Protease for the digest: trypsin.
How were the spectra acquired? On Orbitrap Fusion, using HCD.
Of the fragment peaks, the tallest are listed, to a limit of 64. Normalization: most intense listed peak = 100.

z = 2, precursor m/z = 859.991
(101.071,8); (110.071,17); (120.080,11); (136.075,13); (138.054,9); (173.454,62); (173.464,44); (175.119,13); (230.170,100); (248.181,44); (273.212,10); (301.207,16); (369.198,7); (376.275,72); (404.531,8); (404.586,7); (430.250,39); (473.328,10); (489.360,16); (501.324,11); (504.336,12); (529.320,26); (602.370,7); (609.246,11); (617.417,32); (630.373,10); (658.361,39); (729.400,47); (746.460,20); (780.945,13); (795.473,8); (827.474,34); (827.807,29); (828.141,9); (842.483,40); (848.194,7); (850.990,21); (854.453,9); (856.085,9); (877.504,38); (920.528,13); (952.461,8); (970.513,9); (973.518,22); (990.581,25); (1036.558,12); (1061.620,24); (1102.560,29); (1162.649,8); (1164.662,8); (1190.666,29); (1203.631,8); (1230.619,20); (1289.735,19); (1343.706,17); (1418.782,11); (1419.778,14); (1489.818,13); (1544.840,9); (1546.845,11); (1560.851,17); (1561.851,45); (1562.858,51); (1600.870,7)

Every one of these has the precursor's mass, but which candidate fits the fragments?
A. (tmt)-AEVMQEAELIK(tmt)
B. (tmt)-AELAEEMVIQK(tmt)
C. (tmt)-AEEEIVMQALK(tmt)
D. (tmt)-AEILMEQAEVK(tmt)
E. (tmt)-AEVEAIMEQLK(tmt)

(tmt)-AEVEAIMEQLK(tmt), option E. For the b and y ions, the match counts are 10 for A, 9 for B, 8 for C, 6 for D and 20 for E.

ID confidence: very high, 99%
Fragment ions:
| m/z | ion |
|---|---|
| 101.071 | imm(Q) |
| 230.170 | cleaved tag |
| 273.212 | a1 |
| 301.207 | b1 |
| 376.275 | y1 |
| 430.250 | b2 |
| 489.360 | y2 |
| 501.324 | a3 |
| 529.320 | b3 |
| 617.417 | y3 |
| 658.361 | b4 |
| 729.400 | b5 |
| 746.460 | y4 |
| 842.483 | b6 |
| 850.990 | parent-H2O++ |
| 877.504 | y5 |
| 973.518 | b7 |
| 990.581 | y6 |
| 1061.620 | y7 |
| 1102.560 | b8 |
| 1190.666 | y8 |
| 1230.619 | b9 |
| 1289.735 | y9 |
| 1343.706 | b10 |
| 1418.782 | y10 |
| 1419.778 | y10 isotope |